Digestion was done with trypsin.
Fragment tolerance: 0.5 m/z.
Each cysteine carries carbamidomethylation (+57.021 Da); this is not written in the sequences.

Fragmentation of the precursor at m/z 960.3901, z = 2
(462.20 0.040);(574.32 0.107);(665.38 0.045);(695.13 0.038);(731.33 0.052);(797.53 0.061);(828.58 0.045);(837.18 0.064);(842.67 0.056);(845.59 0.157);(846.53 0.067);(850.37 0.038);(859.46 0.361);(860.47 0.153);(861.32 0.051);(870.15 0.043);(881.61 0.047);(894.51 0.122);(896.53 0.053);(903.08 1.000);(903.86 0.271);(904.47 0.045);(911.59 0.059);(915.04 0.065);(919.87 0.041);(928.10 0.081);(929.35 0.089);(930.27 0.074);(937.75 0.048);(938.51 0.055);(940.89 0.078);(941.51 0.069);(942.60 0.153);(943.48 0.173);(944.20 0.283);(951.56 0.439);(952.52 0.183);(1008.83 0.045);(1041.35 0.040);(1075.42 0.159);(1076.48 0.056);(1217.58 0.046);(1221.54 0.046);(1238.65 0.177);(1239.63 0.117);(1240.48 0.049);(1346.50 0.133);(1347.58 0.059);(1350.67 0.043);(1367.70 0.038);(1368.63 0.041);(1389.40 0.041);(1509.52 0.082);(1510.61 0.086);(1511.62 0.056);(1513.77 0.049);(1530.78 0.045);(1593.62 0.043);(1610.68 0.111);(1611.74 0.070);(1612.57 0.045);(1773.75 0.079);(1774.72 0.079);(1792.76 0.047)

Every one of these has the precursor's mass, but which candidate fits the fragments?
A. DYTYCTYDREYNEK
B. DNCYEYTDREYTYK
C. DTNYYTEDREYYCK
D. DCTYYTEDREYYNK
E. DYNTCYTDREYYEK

Answer: B (DNCYEYTDREYTYK). Tally of matched b and y ions: 6 for A, 13 for B, 2 for C, 3 for D and 3 for E.

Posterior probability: 99%
Fragment ions: y4 574.32, y6 859.46, y6 isotope 860.47, y13^2 903.08, b7-NH3 929.35, precursor-H2O^2 951.56, y8 1075.42, y8 isotope 1076.48, b9 1217.58, y9-NH3 1221.54, y9 1238.65, y9 isotope 1239.63, b10 1346.50, b10 isotope 1347.58, y10-NH3 1350.67, y10 1367.70, y10 isotope 1368.63, b11 1509.52, b11 isotope 1510.61, y11-NH3 1513.77, y11 1530.78, b12-NH3 1593.62, b12 1610.68, b12 isotope 1611.74, b13 1773.75, b13 isotope 1774.72